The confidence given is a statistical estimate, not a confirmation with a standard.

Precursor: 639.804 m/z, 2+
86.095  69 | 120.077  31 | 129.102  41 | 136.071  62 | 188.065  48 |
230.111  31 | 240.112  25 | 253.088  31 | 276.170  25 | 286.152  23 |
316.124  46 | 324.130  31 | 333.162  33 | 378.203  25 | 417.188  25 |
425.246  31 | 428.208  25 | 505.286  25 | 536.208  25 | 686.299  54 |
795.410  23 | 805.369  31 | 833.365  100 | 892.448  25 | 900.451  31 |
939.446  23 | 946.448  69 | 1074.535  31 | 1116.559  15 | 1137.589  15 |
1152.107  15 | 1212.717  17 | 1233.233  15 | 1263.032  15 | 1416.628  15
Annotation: 86.095 L/I immonium | 253.088 b2 | 316.124 y2-NH3 | 324.130 b3 | 333.162 y2 | 417.188 b7++ | 686.299 b6 | 805.369 a7 | 833.365 b7 | 946.448 b8 | 1074.535 b9
Best match: DHATFNFLQW, very high
Mods: none; Chemical formula: C61H79N15O16; Calculated monoisotopic mass: 1277.5829 Da; Matched intensity: 45%; Precursor neutral mass: 1277.593 Da; Specificity: one end was not made by the enzyme

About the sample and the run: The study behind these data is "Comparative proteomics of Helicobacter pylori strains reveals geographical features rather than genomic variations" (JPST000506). The sample: organism: Helicobacter pylori. Proteolysis: trypsin.